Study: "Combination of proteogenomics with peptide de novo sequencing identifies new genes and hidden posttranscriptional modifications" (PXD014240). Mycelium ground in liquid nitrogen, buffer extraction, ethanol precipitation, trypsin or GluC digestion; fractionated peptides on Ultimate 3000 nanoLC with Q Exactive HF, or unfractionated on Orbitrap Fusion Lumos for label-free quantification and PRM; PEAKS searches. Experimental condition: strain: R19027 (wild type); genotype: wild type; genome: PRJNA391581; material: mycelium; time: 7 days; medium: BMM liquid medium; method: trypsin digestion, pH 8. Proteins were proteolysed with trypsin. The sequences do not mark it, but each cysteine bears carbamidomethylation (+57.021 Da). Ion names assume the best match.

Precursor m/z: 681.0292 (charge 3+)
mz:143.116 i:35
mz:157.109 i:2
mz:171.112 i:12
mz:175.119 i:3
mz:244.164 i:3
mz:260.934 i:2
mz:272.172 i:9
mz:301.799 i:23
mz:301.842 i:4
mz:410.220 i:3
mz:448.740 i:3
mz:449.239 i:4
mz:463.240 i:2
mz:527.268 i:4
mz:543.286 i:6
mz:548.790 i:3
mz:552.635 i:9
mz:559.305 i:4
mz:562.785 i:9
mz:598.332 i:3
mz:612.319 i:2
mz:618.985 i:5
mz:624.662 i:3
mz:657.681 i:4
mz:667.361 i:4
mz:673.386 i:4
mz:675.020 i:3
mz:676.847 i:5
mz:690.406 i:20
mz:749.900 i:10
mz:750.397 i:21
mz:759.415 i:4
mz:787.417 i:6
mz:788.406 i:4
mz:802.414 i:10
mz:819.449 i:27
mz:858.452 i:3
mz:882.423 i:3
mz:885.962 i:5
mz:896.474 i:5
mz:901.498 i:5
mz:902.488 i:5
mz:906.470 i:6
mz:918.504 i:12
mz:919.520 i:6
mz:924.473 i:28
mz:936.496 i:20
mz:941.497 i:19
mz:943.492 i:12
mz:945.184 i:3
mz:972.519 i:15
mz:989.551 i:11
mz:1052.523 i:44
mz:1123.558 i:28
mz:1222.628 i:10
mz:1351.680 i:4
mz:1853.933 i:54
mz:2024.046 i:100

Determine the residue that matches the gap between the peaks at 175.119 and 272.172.
The gap equals 97.053 and corresponds to proline (P), which has a residue mass of 97.053.

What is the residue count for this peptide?
The peptide is 17 residues long.

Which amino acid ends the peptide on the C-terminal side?
R = arginine.

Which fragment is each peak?
143.12	a2
157.11	y1-H2O
171.11	b2
175.12	y1
272.17	y2
410.22	y6++
543.29	b5
559.31	y9++
673.39	y5-NH3
675.02	prec-H2O+++
690.41	y5
749.90	y12++
759.42	a7
787.42	b7
802.41	y6-NH3
819.45	y6
896.47	a8
901.50	y7-NH3
906.47	b8-H2O
918.50	y7
924.47	b8
972.52	y8-NH3
989.55	y8
1052.52	b9
1123.56	b10
1222.63	b11
1351.68	b12
1853.93	y15-NH3

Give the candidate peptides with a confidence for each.
AVSERPFHQAVEYVRPR [99%]

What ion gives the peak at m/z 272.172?
The annotation at m/z 272.172 is y2, which stands for the last 2 residues (PR), charge 1+.

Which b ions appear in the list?
b2, b5, b7, b8, b9, b10, b11 and b12.

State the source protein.
alcohol dehydrogenase (SMACR_02442, A0A8S8ZTK0), residues 252 to 268.

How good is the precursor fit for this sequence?
From the calculated m/z, 681.0291, an error of +0.2 ppm follows.